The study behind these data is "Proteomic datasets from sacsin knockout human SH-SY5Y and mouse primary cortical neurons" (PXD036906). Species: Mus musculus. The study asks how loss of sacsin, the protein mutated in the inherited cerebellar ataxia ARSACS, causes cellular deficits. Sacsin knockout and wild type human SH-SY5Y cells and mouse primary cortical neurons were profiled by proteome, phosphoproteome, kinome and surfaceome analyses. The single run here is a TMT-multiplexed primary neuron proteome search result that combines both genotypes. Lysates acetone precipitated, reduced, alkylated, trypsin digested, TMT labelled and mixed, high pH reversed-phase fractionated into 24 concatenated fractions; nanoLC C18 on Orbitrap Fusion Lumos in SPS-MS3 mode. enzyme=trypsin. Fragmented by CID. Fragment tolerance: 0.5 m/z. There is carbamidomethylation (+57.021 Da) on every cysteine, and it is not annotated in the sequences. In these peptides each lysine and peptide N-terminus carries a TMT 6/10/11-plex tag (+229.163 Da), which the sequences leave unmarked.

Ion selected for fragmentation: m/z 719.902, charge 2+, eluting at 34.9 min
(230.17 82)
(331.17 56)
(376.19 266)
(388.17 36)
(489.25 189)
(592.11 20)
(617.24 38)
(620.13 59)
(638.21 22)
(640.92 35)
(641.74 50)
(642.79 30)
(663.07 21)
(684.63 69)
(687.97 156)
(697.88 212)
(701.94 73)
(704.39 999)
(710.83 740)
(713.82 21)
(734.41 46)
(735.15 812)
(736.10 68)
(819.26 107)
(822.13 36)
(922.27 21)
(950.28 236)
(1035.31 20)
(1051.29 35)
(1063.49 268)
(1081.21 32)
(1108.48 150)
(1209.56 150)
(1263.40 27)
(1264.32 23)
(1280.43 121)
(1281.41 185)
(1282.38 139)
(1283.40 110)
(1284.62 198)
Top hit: TGTMDSQIK
Confidence: 0.99
Lower-ranked matches: none close
Modifications: only the fixed ones
Explained intensity: 69%
Cleavages seen: 6 of 8
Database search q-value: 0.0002
Protein: Pre-mRNA-processing factor 19 (Prpf19, Q99KP6)
Species: Mus musculus
Neutral mass: 1437.789 Da
Residues whose order the peaks leave open: T3-M4, Q7-I8
Annotated peaks: 376.19 y1+, 617.24 y3+, 704.39 y4+, 819.26 y5+, 1051.29 y7+, 1108.48 y8+, 331.17 b1+, 388.17 b2+, 620.13 b4+, 735.15 b5+, 822.13 b6+, 1063.49 b8+, 922.27 a7+, 1035.31 a8+, 489.25 y2+ or b3+, 950.28 b7+ or y6+, 710.83 precursor-H2O++, 736.10 b5+ M+1